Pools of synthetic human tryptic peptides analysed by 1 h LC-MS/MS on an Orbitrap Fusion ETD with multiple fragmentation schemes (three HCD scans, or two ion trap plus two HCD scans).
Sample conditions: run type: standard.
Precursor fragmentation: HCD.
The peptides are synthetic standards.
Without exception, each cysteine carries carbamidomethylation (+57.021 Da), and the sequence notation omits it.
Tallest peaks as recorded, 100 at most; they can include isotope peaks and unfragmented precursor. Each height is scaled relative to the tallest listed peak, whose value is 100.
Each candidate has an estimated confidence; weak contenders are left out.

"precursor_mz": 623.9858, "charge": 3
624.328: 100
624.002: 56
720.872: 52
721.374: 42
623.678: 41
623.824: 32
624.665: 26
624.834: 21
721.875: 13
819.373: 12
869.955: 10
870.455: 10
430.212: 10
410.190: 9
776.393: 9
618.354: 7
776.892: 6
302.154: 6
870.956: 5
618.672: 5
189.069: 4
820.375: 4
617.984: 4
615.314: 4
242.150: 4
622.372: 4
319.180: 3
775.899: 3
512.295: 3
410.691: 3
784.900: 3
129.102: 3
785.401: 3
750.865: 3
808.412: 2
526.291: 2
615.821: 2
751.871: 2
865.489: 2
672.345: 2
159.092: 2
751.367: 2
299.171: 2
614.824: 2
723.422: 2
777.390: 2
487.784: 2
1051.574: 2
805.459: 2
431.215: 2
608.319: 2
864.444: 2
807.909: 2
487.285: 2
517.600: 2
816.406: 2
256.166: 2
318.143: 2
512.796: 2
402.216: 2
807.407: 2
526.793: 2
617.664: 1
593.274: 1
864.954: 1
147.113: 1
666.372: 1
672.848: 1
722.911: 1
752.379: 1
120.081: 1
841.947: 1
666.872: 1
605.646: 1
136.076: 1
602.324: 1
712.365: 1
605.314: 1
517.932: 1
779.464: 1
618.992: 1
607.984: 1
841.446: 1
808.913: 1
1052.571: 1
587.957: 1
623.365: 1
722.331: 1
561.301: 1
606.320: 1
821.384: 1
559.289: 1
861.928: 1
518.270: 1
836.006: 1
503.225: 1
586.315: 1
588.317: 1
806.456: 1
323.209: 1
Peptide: MGLQPPKLWPESETEK
Est. probability: 99%
Also possible: none in contention
Modifications: none
Calculated monoisotopic mass: 1868.9342 Da
Precursor error: +0.7 ppm
Cleavages seen: 9 of 15
Stretches of unproven order: P6-L8, P10-E11, S12-E15
Peak assignments:
- 720.87: y_12^2+
- 721.37: y_12^2+ isotope
- 721.88: y_12^2+ 2nd isotope
- 819.37: y_7
- 869.96: y_15^2+
- 870.46: y_15^2+ isotope
- 430.21: b_4
- 410.19: y_7^2+
- 776.39: y_13-NH3^2+
- 776.89: y_13-NH3^2+ isotope
- 302.15: b_3
- 870.96: y_15^2+ 2nd isotope
- 189.07: b_2
- 820.38: y_7 isotope
- 617.98: prec-H2O^3+
- 242.15: int(LQ)
- 622.37: int(PPKLW)
- 775.90: y_13-H2O^2+
- 410.69: y_7^2+ isotope
- 784.90: y_13^2+
- 129.10: y_1-H2O
- 785.40: y_13^2+ isotope
- 526.29: b_9^2+
- 865.49: b_8
- 672.35: y_11^2+
- 159.09: imm W
- 299.17: int(GLQ)
- 777.39: y_13-NH3^2+ 2nd isotope
- 1051.57: b_9
- 431.22: b_4 isotope
- 402.22: a_4
- 526.79: b_9^2+ isotope
- 593.27: y_5
- 147.11: y_1
- 672.85: y_11^2+ isotope
- 841.95: y_14^2+ isotope
- 712.37: y_12-NH3^2+
- 841.45: y_14^2+
- 1052.57: b_9 isotope
- 561.30: y_14^3+
- 821.38: y_7 2nd isotope
- 503.23: y_8^2+
- 323.21: int(PPK)